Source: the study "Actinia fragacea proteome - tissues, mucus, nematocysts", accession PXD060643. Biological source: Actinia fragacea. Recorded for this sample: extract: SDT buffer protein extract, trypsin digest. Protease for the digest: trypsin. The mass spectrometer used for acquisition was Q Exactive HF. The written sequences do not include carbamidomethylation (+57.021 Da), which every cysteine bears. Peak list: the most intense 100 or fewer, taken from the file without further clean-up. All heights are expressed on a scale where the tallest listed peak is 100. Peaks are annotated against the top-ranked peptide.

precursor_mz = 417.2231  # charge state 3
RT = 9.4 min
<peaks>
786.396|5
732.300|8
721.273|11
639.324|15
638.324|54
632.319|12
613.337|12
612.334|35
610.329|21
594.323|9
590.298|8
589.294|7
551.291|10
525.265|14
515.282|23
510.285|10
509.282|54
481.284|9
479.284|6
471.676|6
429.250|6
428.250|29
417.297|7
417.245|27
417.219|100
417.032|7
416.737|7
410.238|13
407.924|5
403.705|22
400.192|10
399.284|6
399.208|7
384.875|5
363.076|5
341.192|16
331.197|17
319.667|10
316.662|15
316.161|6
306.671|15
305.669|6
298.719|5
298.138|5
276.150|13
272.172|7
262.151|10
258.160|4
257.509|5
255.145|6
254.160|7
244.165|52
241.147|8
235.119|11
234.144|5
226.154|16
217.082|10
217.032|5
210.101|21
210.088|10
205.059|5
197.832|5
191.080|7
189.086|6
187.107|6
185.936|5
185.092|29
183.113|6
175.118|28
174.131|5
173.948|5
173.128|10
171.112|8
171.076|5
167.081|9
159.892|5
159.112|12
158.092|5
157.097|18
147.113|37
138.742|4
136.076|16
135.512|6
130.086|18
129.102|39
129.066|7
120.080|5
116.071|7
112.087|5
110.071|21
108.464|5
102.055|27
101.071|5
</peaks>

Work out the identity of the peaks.
417.219 (prec+++) | 509.282 (b5) | 638.324 (b6) | 244.165 (y2) | 129.102 (y1-H2O) | 147.113 (y1) | 612.334 (y6) | 185.092 (b2) | 428.250 (y4) | 102.055 (Imm-E) | 515.282 (y5) | 610.329 (a6) | 130.086 (y1-NH3) | 157.097 (a2) | 331.197 (y3) | 341.192 (b3) | 226.154 (y2-H2O) | 639.324 (b6 M+1) | 306.671 (y6++) | 410.238 (y4-H2O) | 613.337 (y6 M+1) | 319.667 (b6++) | 551.291 (internal-PRPAE) | 510.285 (b5 M+1) | 481.284 (a5) | 167.081 (b2-H2O) | 594.323 (y6-H2O) | 254.160 (internal-PR) | 255.145 (b5++) | 429.250 (y4 M+1) | 298.138 (internal-PAE) | 112.087 (Imm-R-NH3)

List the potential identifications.
SPRPAEPSPSPK [99%]